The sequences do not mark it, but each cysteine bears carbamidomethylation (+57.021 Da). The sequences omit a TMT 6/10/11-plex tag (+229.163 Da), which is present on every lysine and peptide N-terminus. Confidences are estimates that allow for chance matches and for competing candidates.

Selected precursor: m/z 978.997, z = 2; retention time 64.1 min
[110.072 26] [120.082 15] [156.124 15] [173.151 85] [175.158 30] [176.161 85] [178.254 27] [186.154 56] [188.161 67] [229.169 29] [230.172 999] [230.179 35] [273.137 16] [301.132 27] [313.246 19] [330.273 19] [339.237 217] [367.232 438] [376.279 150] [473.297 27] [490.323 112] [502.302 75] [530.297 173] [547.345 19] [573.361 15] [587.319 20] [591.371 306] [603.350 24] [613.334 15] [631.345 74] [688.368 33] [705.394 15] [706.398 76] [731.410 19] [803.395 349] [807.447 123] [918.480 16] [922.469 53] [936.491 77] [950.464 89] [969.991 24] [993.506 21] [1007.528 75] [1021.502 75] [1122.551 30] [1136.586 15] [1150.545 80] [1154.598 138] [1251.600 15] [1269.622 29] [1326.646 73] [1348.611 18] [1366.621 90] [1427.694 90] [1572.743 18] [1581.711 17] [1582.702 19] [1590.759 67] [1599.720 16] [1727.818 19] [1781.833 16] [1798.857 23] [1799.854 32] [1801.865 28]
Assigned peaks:
y1	376.279
y2	490.323
y3	591.371
y4	706.398
y5	807.447
y6	936.491
y7	1007.528
y8	1154.598
y9	1269.622
y10	1326.646
y11	1427.694
y12	1590.759
b1	367.232
b2	530.297
b3	631.345
b4	688.368
b5	803.395
b6	950.464
b7	1021.502
b8	1150.545
b9	1251.600
b10	1366.621
b12	1581.711
y2-NH3	473.297
y3-H2O	573.361
y6-H2O	918.480
y8-H2O	1136.586
y12-H2O	1572.743
b3-H2O	613.334
b10-H2O	1348.611
a1	339.237
a2	502.302
a3	603.350
a6	922.469
a7	993.506
a8	1122.551
p-H2O^2	969.991
imm. H	110.072
imm. F	120.082
whole tag	230.172
b12+i	1582.702
Match: HYTGDFAETDTNK
Match confidence: 0.99
Chemical formula: C80[13C]8H131N19[15N]2O29; Matched intensity: 86%; Bond coverage: 12 of 12; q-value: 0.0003; From protein: Basic membrane lipoprotein (Dhaf_2259, B8FSS9); Residues: 218-230; Organism: Desulfitobacterium hafniense; Measured neutral mass: 1955.979 Da; Order not shown by the fragments: none

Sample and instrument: Biological source: Desulfitobacterium hafniense DCB-2. Recorded for this sample: strain: DCB-2; material: cells; extract: OFF-Gel peptide fraction; fraction: 02. Protein digestion was performed with trypsin. Instrument used: Orbitrap Fusion Lumos. Fragmentation used: HCD.